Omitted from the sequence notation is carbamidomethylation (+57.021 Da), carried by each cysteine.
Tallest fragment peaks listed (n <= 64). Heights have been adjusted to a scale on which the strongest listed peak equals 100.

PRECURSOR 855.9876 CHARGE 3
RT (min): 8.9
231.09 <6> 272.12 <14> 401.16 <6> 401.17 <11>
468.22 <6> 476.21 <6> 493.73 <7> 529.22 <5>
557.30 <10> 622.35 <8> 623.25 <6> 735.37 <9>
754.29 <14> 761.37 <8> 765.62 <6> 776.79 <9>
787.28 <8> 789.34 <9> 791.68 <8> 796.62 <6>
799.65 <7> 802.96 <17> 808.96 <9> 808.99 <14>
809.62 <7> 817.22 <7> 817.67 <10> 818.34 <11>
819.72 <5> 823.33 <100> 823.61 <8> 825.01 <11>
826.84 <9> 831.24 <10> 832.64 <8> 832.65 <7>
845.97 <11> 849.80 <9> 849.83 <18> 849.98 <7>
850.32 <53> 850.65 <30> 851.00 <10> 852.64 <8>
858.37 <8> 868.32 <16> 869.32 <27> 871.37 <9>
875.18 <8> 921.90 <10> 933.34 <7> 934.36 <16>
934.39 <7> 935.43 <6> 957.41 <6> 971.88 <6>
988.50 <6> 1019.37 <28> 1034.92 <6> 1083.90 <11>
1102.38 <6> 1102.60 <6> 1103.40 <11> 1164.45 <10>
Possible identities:
  AAEEQGDDQDSEKS(+79.97)KPAGS(+79.97)DGER [70%]
  AAEEQGDDQDS(+79.97)EKSKPAGS(+79.97)DGER [20%]
Source protein: Heterogeneous nuclear ribonucleoprotein U-like protein 2 (HNRNPUL2, Q1KMD3)
Position in protein: 175-197
Precursor neutral mass: 2564.941 Da
Interpreted peaks, taking the likeliest candidate: y4 476.21 | y8 868.32 | y13^2 754.29 | y16^2 933.34 | y18^2 1019.37 | y20^3 765.62 | b3 272.12 | b4 401.17 | b5 529.22 | b15^2 849.83 | b20^2 1103.40 | y15-H3PO4^2 826.84 | b14-H2O^2 776.79 | prec-H3PO4^3 823.33 | prec-H2O^3 849.98 | prec-NH3^3 850.32

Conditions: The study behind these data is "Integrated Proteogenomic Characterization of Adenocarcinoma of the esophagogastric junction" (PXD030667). The biological material was derived from Homo sapiens. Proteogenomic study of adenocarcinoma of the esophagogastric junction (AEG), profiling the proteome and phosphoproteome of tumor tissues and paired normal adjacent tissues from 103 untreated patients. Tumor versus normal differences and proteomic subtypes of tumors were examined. Digested with trypsin. Acquisition instrument: autoflex.